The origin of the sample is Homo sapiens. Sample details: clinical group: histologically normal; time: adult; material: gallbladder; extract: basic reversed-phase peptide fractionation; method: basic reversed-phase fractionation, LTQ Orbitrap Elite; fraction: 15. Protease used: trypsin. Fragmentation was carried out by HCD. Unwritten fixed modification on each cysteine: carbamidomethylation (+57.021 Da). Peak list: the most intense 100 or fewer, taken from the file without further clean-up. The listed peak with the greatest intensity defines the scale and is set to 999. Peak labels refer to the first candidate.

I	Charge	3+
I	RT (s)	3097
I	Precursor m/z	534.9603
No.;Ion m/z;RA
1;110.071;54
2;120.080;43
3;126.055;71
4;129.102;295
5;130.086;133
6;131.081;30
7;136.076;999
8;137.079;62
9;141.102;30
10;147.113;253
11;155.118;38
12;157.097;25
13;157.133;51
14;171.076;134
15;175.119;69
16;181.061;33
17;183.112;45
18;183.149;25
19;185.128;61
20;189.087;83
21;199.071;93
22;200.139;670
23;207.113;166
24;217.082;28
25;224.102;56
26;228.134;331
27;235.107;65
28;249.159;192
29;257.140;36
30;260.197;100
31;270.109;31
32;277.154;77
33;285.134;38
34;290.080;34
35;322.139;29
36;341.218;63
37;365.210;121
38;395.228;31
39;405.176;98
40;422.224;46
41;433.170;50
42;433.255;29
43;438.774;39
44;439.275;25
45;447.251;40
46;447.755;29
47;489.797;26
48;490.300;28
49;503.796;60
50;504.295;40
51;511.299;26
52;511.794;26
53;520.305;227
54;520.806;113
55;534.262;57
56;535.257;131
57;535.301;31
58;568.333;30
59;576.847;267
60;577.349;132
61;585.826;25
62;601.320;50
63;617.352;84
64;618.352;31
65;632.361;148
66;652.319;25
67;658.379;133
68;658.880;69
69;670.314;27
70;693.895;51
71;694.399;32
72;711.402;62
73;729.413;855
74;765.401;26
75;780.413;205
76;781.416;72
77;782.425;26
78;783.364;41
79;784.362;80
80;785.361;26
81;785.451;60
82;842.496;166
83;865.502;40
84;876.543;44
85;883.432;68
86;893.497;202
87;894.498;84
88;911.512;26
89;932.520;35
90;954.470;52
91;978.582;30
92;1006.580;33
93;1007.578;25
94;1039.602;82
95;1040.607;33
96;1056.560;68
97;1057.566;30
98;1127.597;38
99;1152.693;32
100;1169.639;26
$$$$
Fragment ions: y1 +K (147.113), y2 +I (260.197), y7 (876.543), y7++ (438.774), y8 +Y (1039.602), y8++ (520.305), y9 +L (1152.693), y9++ (576.847), y10++ +Y (658.379), y11++ +A (693.895), b2 +ES (217.082), b8 (954.470), y1-H2O (129.102), y1-NH3 (130.086), y8-NH3++ (511.794), y9-NH3++ (568.333), b2-H2O (199.071), b3-H2O (270.109), b4-H2O (433.170), a2 (189.087), int. SAY (322.139), int. LYAR (504.295), F immonium (120.080), Y immonium (136.076), Y immonium 13C (137.079), y7++ 13C (439.275), y8++ 13C (520.806), y9++ 13C (577.349), y10++ 13C (658.880), y11++ 13C (694.399), y8 13C (1040.607)
Shortlist:
- ESAYLYARFNKIK 99%
PTMs: none | Chemical formula: C75H115N19O20 | Monoisotopic mass: 1601.8566 Da | Backbone bonds with an ion: 8 of 12 | Species: Homo sapiens | Residues whose order the peaks leave open: E1-S2, A7-R8, F9-K11
Probably co-isolated: NIIPPLSSTK, charge 2, m/z 535.32; its peaks: b2 (228.134), b3 (341.218), y4 (422.224), y6 (632.361), y7 (729.413), y8 (842.496)